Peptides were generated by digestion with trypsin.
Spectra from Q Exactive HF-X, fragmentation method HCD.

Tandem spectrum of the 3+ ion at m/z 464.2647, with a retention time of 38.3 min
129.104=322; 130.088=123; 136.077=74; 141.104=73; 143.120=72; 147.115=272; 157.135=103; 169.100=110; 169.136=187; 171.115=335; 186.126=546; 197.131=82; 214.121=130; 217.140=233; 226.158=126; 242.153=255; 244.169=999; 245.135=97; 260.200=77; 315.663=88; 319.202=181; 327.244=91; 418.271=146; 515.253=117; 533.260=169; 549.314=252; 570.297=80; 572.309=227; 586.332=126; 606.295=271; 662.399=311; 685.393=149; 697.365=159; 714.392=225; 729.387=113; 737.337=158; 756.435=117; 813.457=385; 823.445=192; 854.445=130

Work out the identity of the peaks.
y1 +K (147.115), y3 +TA (319.202), y4 +V (418.271), y5 +M (549.314), y6 +I (662.399), b5 (533.260), b6²⁺ +P (315.663), b7 +V (729.387), y1-H2O (129.104), y1-NH3 (130.088), b5-H2O (515.253)

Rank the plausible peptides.
- SKSETPVIMVTAK (prob. 0.99)
Likely also present: LGAINVDPK (2+), giving b2 (171.115), b3 (242.153), y2 (244.169), y5 (572.309), y6 (685.393), y7 (756.435), y8 (813.457)